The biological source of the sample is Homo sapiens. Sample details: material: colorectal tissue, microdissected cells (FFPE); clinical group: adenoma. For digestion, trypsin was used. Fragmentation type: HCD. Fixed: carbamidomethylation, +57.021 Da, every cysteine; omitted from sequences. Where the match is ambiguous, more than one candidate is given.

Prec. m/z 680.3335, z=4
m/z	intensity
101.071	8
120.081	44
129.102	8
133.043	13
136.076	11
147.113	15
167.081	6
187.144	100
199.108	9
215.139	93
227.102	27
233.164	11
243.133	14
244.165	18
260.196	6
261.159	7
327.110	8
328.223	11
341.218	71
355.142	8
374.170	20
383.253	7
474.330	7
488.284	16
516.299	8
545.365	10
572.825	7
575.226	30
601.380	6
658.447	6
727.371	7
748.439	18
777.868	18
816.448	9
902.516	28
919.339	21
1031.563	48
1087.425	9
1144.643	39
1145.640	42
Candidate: YGPPCPSCPAPEFLGGPSVFLFPPK
Chance of being right: 0.90
Mods: only the fixed ones; Chemical formula: C129H184N28O33S2; Theoretical neutral mass: 2717.3022 Da; Intensity explained: 43%; Cleavages seen: 10 of 24
Fragment annotation:
101.071	8	none
120.081	44	imm. F
129.102	8	y1-H2O
133.043	13	imm. C(cam)
136.076	11	imm. Y
147.113	15	y1
167.081	6	none
187.144	100	none
199.108	9	none
215.139	93	none
227.102	27	none
233.164	11	none
243.133	14	none
244.165	18	y2
260.196	6	none
261.159	7	none
327.110	8	none
328.223	11	none
341.218	71	y3
355.142	8	int. PPC
374.170	20	int. PEF
383.253	7	none
474.330	7	none
488.284	16	y4
516.299	8	y9++
545.365	10	none
572.825	7	none
575.226	30	b5
601.380	6	none
658.447	6	none
727.371	7	none
748.439	18	y6
777.868	18	none
816.448	9	y15++
902.516	28	none
919.339	21	b8
1031.563	48	none
1087.425	9	b10
1144.643	39	none
1145.640	42	y11